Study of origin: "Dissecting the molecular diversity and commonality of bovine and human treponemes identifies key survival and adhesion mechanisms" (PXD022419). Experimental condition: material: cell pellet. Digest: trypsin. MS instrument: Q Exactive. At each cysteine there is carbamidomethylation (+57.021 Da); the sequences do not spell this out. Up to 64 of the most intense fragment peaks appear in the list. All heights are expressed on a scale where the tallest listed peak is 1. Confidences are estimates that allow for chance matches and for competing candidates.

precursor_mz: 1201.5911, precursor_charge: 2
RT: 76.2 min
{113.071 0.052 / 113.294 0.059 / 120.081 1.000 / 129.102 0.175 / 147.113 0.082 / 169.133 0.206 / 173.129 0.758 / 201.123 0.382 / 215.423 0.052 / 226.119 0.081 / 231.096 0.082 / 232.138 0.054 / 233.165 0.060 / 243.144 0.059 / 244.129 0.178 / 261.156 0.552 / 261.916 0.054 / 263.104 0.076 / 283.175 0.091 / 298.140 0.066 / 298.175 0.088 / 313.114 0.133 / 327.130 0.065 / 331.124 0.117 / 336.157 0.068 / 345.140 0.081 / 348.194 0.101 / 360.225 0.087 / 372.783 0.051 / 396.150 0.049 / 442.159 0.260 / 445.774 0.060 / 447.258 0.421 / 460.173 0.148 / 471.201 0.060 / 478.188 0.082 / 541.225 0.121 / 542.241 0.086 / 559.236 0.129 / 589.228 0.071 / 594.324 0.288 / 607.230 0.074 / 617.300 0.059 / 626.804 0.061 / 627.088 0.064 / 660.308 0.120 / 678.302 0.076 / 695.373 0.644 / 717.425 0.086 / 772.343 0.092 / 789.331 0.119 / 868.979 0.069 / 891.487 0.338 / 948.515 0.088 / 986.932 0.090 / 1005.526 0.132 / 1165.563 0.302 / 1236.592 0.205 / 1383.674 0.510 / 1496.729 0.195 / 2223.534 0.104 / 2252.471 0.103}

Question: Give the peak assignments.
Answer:
imm. F: 120.08
y1-H2O: 129.10
y1: 147.11
a2: 173.13
b2: 201.12
int(TE): 231.10
y2-H2O: 243.14
y2-NH3: 244.13
y2: 261.16
int(FD): 263.10
int(PVT): 298.18
int(DGGT): 331.12
int(TFS): 336.16
int(GGTE): 345.14
b3: 348.19
y3: 360.23
y4: 447.26
y5: 594.32
b7-H2O: 660.31
b7: 678.30
y6: 695.37
b8-H2O: 789.33
y8: 891.49
y9: 948.52
y10: 1005.53
y11: 1165.56
y12: 1236.59
y13: 1383.67
y14: 1496.73

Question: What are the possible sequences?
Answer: SLFDGGTEVIFACGGPVTFSVNK (confidence 0.99)

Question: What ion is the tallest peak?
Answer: The signal at m/z 120.081 is annotated imm. F: the immonium ion of phenylalanine.